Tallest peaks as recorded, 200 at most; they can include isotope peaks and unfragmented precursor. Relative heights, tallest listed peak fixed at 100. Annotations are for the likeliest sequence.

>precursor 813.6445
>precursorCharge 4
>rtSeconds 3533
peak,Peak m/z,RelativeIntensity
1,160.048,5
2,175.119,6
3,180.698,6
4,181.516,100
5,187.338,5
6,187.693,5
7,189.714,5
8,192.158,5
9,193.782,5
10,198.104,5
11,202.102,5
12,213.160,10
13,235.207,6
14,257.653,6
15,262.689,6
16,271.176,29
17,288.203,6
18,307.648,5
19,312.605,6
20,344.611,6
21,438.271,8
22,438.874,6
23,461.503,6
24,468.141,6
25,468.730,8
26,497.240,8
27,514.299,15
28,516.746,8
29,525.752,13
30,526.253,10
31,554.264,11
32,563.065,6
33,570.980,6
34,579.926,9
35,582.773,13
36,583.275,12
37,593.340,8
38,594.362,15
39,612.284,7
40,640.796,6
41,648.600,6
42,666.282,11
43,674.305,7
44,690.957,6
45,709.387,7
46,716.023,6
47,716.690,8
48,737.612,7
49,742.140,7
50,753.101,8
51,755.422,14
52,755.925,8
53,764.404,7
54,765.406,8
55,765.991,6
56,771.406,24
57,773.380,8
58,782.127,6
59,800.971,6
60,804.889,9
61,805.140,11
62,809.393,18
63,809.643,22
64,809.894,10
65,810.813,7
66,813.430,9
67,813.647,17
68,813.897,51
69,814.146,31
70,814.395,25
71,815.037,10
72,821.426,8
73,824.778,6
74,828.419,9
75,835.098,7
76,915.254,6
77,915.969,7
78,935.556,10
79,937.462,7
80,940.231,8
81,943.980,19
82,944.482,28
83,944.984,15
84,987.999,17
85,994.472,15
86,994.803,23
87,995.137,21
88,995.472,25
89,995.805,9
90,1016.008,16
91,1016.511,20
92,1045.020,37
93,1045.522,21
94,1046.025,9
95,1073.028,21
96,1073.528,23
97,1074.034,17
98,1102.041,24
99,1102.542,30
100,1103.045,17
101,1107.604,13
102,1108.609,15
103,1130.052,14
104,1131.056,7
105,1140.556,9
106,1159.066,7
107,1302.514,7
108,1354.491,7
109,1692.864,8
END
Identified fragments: 438.27 -> y3; 594.36 -> y5; 709.39 -> y6; 935.56 -> y8; 1107.60 -> y10; 943.98 -> y17++; 1016.01 -> y19++; 1073.03 -> y21++; 1130.05 -> y23++; 994.47 -> y33+++; 271.18 -> b3; 593.34 -> b7; 764.40 -> b10; 821.43 -> b11; 468.73 -> b12++; 497.24 -> b13++; 525.75 -> b14++; 554.26 -> b15++; 582.77 -> b16++; 516.75 -> b14-H2O++; 674.31 -> b19-H2O++; 809.39 -> p-NH3++++; 813.65 -> p++++; 526.25 -> b14++ iso1; 583.28 -> b16++ iso1; 809.64 -> p-NH3++++ iso1; 809.89 -> p-NH3++++ iso2; 813.90 -> p++++ iso1; 814.15 -> p++++ iso2; 814.40 -> p++++ iso3; 944.48 -> y17++ iso1; 944.98 -> y17++ iso2; 994.80 -> y33+++ iso1; 995.14 -> y33+++ iso2; 995.47 -> y33+++ iso3; 1016.51 -> y19++ iso1; 1073.53 -> y21++ iso1; 1074.03 -> y21++ iso2; 1108.61 -> y10 iso1
First choice: KAAPGPAGGGGDGGGGGGSGGFEEFLGDLLDGVYKK
Chance of being right: 90%
Not ruled out: none in contention
Mass error: -1.3 ppm; Share of listed intensity explained: 47%; Bond coverage: 16 of 35; Species: Chlamydomonas reinhardtii; Observed mass: 3250.549 Da; Residues whose order the peaks leave open: K1-A3, P4-A7, G18-S19, G20-L26, G27-D28, G32-V33, Y34-K36

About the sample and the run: Sample organism: Chlamydomonas reinhardtii. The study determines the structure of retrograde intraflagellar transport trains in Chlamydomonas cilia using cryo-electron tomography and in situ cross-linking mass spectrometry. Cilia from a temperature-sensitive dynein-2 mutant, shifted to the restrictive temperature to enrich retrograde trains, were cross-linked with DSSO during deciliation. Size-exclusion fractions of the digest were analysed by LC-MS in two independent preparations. Conditions of this sample: strain: CC-4422 (dhc1b-3, mt+); genotype: dhc1b-3 temperature-sensitive dynein-2 heavy chain mutant; material: cilia; treatment: 34 °C for 10 hours, in situ DSSO cross-linking; medium: Tris-acetate-phosphate (TAP); extract: DSSO cross-linked peptides, size exclusion chromatography fraction; fraction: SEC B2. Digestion of the proteins employed trypsin. Data acquired on Orbitrap Eclipse.